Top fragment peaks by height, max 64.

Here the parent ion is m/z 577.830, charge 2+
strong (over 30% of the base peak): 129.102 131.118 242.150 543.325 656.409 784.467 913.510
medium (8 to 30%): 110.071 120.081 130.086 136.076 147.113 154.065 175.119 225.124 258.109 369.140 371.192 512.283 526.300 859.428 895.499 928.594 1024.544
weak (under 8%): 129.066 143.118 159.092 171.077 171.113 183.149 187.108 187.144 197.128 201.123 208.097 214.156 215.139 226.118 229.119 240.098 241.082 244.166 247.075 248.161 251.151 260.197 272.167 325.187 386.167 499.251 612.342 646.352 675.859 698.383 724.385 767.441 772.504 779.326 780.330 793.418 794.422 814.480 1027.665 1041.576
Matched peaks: y1 +R = 175.119, y5 = 543.325, y5^2+ = 272.167, y6 +L = 656.409, y7 +Q = 784.467, y8 +E = 913.510, y9 +Q = 1041.576, b2 +LQ = 242.150, b3 +E = 371.192, b4 +Q = 499.251, y5-NH3 = 526.300, y7-NH3 = 767.441, y8-H2O = 895.499, y9-NH3 = 1024.544, y9-H2O^2+ = 512.283, b2-NH3 = 225.124, a2 = 214.156, internal GI-CO = 143.118, internal GI = 171.113, internal QE-H2O = 240.098, internal QE = 258.109, internal QEQ = 386.167
Top hit: LQEQLPTGIR
Reliability: high, 99%
Also possible: n/a
Modified residues: none
Intensity explained: 54%
Cleavages seen: 6 of 9
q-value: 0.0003
Observed mass: 1153.645 Da
Order not fixed by the main ion series: P6-I9

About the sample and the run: Digestion: trypsin. The peptide ions were fragmented by HCD; the mass spectrometer was Orbitrap Exploris 480.